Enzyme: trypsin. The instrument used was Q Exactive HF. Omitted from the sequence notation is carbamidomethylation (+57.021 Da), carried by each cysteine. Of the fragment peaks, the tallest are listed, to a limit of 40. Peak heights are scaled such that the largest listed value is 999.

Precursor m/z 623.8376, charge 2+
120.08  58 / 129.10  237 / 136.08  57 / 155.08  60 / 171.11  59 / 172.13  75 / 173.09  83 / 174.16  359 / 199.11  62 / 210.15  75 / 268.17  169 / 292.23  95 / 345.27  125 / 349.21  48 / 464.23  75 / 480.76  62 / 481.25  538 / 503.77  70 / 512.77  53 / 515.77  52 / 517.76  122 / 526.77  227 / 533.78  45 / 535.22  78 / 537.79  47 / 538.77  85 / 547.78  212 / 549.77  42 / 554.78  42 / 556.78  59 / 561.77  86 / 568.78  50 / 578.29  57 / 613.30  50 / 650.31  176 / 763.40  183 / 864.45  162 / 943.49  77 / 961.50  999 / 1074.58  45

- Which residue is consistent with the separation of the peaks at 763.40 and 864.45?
  Observed difference: 101.05. Matching residue: threonine (T). Residue mass: 101.05.

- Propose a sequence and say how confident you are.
  ATIPTLWDTTK 0.99

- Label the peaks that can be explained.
  y1-H2O = 129.10; b2-H2O = 155.08; internal-PT-CO = 171.11; b2 = 173.09; internal-PT = 199.11; b3-H2O = 268.17; y3 = 349.21; y4 = 464.23; y8^2+ = 481.25; y9^2+ = 537.79; internal-PTLWD = 613.30; y5 = 650.31; y6 = 763.40; y7 = 864.45; y8-H2O = 943.49; y8 = 961.50; y9 = 1074.58

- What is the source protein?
  Glycolipid 2-alpha-mannosyltransferase 2 (MNT2, P46592), residues 302 to 312.

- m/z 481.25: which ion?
  What appears at m/z 481.25 is y8^2+, namely the last 8 residues (PTLWDTTK), charge 2+.

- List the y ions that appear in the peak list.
  y3, y4, y5, y6, y7, y8 and y9.

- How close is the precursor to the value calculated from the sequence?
  Using the theoretical m/z of 623.8375, one obtains an error of +0.1 ppm.